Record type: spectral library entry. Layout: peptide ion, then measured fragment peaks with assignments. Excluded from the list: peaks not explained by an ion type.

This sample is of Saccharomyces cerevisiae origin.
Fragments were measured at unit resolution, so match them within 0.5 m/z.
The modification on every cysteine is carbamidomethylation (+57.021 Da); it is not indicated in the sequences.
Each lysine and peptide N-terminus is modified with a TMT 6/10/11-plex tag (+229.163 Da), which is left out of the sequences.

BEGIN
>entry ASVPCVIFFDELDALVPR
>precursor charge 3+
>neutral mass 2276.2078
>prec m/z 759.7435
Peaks
272.1 -> 19.8 (y2+)
371.1 -> 31.5 (y3+)
372.1 -> 6.4 (y3+ iso1)
484.2 -> 3.3 (y4+)
487.2 -> 13.5 (b3+)
488.3 -> 1.9 (b3+ iso1)
552.3 -> 2.8 (b8++)
555.3 -> 3.8 (y5+)
670.3 -> 2.2 (y6+)
747.8 -> 4.2 (b11++)
783.6 -> 2.3 (y7+)
804.6 -> 7.0 (b12++)
862.4 -> 2.7 (b13++)
897.9 -> 61.8 (b14++)
954.4 -> 100.0 (b15++)
956.4 -> 4.0 (b7+)
1003.9 -> 94.7 (b16++)
END
ID confidence: 0.99

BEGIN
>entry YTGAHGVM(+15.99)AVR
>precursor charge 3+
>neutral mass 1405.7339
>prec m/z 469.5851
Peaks
380.0 -> 77.6 (b5++)
408.9 -> 38.9 (b6++)
458.0 -> 41.0 (b7++)
463.5 -> 51.3 (prec-H2O+++)
492.2 -> 26.8 (y4+)
591.3 -> 23.3 (y5+)
622.3 -> 100.0 (b4+)
623.2 -> 14.3 (b4+ iso1)
648.4 -> 67.6 (y6+)
649.4 -> 18.2 (y6+ iso1)
END
ID confidence: 0.99

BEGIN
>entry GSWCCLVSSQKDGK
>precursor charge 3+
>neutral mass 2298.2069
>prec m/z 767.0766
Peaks
376.3 -> 2.5 (y1+)
433.3 -> 41.8 (y2+)
434.4 -> 5.0 (y2+ iso1)
548.2 -> 9.3 (y3+)
549.3 -> 3.2 (y3+ iso1)
561.2 -> 11.3 (y6++)
604.5 -> 16.2 (y7++)
720.2 -> 3.5 (b4+)
870.8 -> 8.7 (y11++)
876.9 -> 8.6 (b11++)
880.2 -> 3.4 (b5+)
905.5 -> 4.0 (y4+)
934.3 -> 100.0 (b12++)
962.4 -> 2.5 (b13++)
963.5 -> 4.8 (y12++)
993.4 -> 6.5 (b6+)
994.4 -> 3.9 (b6+ iso1)
1007.0 -> 4.3 (y13++)
1092.4 -> 6.2 (b7+)
1093.5 -> 3.9 (b7+ iso1)
1179.5 -> 3.1 (b8+)
1207.6 -> 5.6 (y7+)
END
ID confidence: 0.99